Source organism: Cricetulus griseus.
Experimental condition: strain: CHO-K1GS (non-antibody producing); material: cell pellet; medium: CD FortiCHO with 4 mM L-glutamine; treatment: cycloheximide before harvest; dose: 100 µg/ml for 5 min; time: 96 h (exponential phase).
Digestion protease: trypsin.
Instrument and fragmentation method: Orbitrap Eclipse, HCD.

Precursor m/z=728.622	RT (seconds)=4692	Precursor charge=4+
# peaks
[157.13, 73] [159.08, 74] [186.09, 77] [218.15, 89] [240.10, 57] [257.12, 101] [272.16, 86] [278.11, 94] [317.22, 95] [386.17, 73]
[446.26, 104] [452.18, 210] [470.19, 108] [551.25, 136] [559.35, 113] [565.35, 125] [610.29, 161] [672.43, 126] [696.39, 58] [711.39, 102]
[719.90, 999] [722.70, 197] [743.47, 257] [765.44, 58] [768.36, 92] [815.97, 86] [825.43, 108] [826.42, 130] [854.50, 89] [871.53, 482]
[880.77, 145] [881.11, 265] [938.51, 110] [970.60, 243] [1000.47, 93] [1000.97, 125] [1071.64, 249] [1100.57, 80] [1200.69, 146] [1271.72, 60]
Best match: TGLYNYYDDEKEKLQILEMPLAHK
Conf.: probable, 90%
Other possibilities: none
Calculated monoisotopic mass: 2910.4473 Da
Backbone bonds with an ion: 8 of 23
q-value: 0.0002
Order taken from the database: T1-G2, N5-Y6, Y7-I16, P20-K24
Fragment matches:
m/z 565.35: y_5
m/z 696.39: y_6
m/z 825.43: y_7
m/z 938.51: y_8
m/z 1100.57: y_18++
m/z 826.42: y_20+++
m/z 880.77: y_21+++
m/z 159.08: b_2
m/z 272.16: b_3
m/z 881.11: y_21+++ 13C
Probable second peptide in the scan: QGAETVQALLEVAK (2+, m/z 728.91): b_2 186.09, y_2 218.15, b_3 257.12, y_3 317.22, b_4 386.17, y_4 446.26, y_5 559.35, y_6 672.43, y_7 743.47, y_8 871.53, y_9 970.60, y_10 1071.64, y_11 1200.69, y_12 1271.72